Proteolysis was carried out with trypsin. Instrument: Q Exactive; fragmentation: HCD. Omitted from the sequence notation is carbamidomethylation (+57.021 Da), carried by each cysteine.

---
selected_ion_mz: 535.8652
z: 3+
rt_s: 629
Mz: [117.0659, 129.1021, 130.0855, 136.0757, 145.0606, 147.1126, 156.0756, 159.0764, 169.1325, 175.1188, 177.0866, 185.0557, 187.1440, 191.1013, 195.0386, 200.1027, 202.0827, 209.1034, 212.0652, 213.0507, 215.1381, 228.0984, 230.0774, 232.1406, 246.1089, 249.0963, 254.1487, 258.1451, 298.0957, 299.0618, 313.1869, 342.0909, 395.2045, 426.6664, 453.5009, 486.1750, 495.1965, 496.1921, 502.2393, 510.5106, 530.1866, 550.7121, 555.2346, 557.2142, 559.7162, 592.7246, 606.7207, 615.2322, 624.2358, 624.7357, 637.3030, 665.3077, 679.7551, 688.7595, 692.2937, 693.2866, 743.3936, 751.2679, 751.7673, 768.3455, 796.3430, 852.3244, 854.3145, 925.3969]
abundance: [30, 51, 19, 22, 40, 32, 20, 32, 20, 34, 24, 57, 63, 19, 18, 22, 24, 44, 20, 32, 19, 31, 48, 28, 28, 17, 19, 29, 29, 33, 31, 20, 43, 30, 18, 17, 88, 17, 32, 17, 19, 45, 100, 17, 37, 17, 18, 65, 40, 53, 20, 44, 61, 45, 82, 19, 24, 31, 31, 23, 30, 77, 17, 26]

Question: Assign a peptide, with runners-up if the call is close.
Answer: DNEEEHCHCYGR 99%

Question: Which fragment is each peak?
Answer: 175.1188 -> y1, 232.1406 -> y2, 395.2045 -> y3, 555.2346 -> y4, 692.2937 -> y5, 852.3244 -> y6, 426.6664 -> y6 2+, 495.1965 -> y7 2+, 559.7162 -> y8 2+, 624.2358 -> y9 2+, 688.7595 -> y10 2+, 230.0774 -> b2, 550.7121 -> y8-H2O 2+, 615.2322 -> y9-H2O 2+, 679.7551 -> y10-H2O 2+, 212.0652 -> b2-H2O, 213.0507 -> b2-NH3, 342.0909 -> b3-NH3, 202.0827 -> a2, 530.1866 -> parent-NH3 3+, 298.0957 -> int(HC), 136.0757 -> imm(Y), 624.7357 -> y9 2+ isotope

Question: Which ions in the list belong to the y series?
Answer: y1, y2, y3, y4, y5, y6, y7, y8, y9 and y10.

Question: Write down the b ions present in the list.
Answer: b2.